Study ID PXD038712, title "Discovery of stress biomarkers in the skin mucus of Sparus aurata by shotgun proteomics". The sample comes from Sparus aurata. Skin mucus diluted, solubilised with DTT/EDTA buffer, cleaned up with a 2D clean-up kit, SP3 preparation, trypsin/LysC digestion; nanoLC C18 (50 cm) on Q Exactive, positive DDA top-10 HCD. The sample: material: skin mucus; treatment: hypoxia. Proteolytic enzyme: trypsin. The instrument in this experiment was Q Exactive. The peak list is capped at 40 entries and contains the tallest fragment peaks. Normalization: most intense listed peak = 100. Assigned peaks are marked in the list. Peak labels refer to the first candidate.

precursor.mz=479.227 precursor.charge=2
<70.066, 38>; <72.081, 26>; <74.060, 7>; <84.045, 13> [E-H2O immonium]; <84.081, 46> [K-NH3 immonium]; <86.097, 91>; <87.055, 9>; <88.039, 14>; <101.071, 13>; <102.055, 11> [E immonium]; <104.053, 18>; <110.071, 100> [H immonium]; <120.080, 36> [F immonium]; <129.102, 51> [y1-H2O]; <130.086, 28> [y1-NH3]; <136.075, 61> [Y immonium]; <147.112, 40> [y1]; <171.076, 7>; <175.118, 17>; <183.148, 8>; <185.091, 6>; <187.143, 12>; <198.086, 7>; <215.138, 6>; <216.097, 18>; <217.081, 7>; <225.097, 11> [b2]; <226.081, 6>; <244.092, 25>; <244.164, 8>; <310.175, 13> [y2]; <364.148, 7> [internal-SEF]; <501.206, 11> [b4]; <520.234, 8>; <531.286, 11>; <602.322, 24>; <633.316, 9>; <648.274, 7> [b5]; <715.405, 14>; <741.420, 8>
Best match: HSEFFYK
P(correct): 0.98
Modifications: none | Explained intensity: 51% | Species: Sparus aurata | Residues the ladder does not order: H1-S2, E3-F4